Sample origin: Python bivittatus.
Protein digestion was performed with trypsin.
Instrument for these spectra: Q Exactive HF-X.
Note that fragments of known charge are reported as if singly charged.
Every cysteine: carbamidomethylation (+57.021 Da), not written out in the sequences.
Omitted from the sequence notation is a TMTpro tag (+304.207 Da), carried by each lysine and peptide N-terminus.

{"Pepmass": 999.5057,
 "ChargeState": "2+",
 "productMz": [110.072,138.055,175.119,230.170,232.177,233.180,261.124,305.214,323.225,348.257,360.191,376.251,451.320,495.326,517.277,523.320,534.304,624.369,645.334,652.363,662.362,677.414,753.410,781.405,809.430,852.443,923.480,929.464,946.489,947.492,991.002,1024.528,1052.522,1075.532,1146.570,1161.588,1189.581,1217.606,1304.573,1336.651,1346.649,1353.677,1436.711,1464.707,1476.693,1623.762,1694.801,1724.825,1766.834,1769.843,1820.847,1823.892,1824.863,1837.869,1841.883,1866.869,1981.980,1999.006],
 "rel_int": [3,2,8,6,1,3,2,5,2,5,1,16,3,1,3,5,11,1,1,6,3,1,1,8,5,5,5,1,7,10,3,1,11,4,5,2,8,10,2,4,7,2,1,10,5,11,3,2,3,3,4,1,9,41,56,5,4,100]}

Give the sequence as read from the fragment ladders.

The neutral mass calculated from the precursor m/z 999.5057 and charge 2+ is 1996.997 Da.

y series (read from the C-terminus; start 19.018, water plus a proton):
y1 175.119: +156.101 = R
y? 534.304: +359.185 = residues not identified by this step
y? 662.362: +128.058 = Q
y? 809.430: +147.068 = F
y? 946.489: +137.059 = H
y? 1075.532: +129.043 = E
y? 1146.570: +71.038 = A
y? 1217.606: +71.036 = A
y? 1346.649: +129.043 = E
Gap from the last y ion to MH+: 651.36 = residues not identified by this step

b ladder from the N-terminus, baseline proton = 1.007:
b1 376.251: +375.244 = A with the terminal +304.21
b2 523.320: +147.069 = F
b3 652.363: +129.043 = E
b4 781.405: +129.042 = E
b5 852.443: +71.038 = A
b6 923.480: +71.037 = A
b7 1052.522: +129.042 = E
b8 1189.581: +137.059 = H
b9 1336.651: +147.070 = F
b10 1464.707: +128.056 = Q
b12 1724.825: +260.118 = tentatively L/I + M(+15.99), or P + Y, order unknown
b13 1823.892: +99.067 = V
Beyond the last b ion, up to the whole peptide (MH+, less water): 156.10 = R

Combined: AFEEAAEHFQ<260.118>VR. These steps give only the mass of each gap.

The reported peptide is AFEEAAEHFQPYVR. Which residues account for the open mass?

260.118 = PY (calculated 260.116)
Calculated mass 1996.997 Da; observed 1996.997 Da.

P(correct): 0.99
Peak labels:
- imm. H, 110.072
- y1, 175.119
- whole tag, 305.214
- a1, 348.257
- int(PYV), 360.191
- b1, 376.251
- a2, 495.326
- y4-17, 517.277
- b2, 523.320
- y4, 534.304
- a3, 624.369
- y5-17, 645.334
- b3, 652.363
- y5, 662.362
- a4, 753.410
- b4, 781.405
- y6, 809.430
- b5, 852.443
- b6, 923.480
- y7-17, 929.464
- y7, 946.489
- a7, 1024.528
- b7, 1052.522
- y8, 1075.532
- y9, 1146.570
- a8, 1161.588
- b8, 1189.581
- y10, 1217.606
- b9, 1336.651
- y11, 1346.649
- a10, 1436.711
- b10, 1464.707
- b12, 1724.825
- b13, 1823.892